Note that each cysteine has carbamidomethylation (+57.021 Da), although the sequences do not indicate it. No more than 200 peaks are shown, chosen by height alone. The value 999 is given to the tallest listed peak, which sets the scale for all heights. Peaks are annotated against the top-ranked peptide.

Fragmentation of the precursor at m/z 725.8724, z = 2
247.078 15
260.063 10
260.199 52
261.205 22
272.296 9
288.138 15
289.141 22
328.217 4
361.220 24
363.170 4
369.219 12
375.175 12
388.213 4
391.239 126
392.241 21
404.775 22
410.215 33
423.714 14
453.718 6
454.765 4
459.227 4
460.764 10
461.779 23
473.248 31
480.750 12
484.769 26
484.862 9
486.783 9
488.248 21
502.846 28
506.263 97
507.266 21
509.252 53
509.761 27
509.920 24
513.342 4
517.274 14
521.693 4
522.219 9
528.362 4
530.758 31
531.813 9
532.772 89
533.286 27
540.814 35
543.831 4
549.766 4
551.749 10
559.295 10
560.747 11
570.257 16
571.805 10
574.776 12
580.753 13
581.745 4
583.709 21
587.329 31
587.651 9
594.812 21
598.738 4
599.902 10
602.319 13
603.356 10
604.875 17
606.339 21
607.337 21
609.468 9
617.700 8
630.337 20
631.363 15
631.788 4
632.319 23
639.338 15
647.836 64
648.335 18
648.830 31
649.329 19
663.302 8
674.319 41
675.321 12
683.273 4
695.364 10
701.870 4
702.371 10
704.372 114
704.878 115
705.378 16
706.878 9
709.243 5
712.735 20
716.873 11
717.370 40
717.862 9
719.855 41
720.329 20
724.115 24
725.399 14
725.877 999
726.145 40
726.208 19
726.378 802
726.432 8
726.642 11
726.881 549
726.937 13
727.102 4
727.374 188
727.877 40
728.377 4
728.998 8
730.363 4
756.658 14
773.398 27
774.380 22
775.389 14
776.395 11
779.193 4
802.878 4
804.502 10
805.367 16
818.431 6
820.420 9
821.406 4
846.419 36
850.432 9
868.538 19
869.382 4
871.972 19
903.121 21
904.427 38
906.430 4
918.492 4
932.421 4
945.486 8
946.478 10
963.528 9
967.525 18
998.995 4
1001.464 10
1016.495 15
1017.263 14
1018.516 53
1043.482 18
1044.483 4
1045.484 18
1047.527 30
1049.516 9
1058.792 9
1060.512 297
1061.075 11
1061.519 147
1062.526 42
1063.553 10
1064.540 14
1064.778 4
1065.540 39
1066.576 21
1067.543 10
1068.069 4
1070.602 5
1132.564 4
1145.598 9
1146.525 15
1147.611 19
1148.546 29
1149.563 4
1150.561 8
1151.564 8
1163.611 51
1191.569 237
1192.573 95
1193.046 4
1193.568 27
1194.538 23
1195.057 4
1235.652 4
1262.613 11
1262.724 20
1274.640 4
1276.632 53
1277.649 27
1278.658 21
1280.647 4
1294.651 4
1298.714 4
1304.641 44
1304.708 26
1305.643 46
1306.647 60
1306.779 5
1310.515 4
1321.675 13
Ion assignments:
- y2, 260.199
- y3, 391.239
- y4, 506.263
- y7, 821.406
- y9, 1064.540
- y9 2+, 532.772
- y10, 1163.611
- y11, 1294.651
- y11 2+, 647.836
- b2, 288.138
- b5, 630.337
- b6, 717.370
- b7, 846.419
- b7 2+, 423.714
- b8, 945.486
- b8 2+, 473.248
- b9, 1060.512
- b9 2+, 530.758
- b10, 1191.569
- b11, 1304.641
- y4-H2O, 488.248
- y5-H2O, 587.329
- y8-NH3 2+, 480.750
- y9-NH3, 1047.527
- y10-H2O, 1145.598
- y11-H2O, 1276.632
- b9-NH3, 1043.482
- parent-H2O 2+, 716.873
- parent 2+, 725.877
- internal-DM, 247.078
- internal-VDML, 459.227
- y2 isotope, 261.205
- y3 isotope, 392.241
- y4 isotope, 507.266
- y11 2+ isotope, 648.335
- parent 2+ isotope, 726.378
- parent 2+ 2nd isotope, 726.881
- b9-NH3 isotope, 1044.483
- b9 isotope, 1061.519
- b9 2nd isotope, 1062.526
- b10 isotope, 1192.573
- b10 2nd isotope, 1193.568
- b11 isotope, 1305.643
- b11 2nd isotope, 1306.647
Candidate peptides:
#1 (carb)-IMVSRSEVDMLK (confidence 85%)
PTMs: carbamylation on the N-terminus | Calculated mass: 1449.7320 Da | Precursor error: -1.2 ppm | Intensity explained: 64% | Cleavages seen: 10 of 11 | Protein match: Annexin A2 (ANXA2, A2SW69) | Protein positions: 291-302 | Measured neutral mass: 1449.730 Da | Order not fixed by the main ion series: S4-R5

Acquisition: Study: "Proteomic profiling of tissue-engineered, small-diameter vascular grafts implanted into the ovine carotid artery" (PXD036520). Sample species: Ovis aries. Peptides were generated by digestion with trypsin. Measurements were performed with timsTOF Pro as the instrument.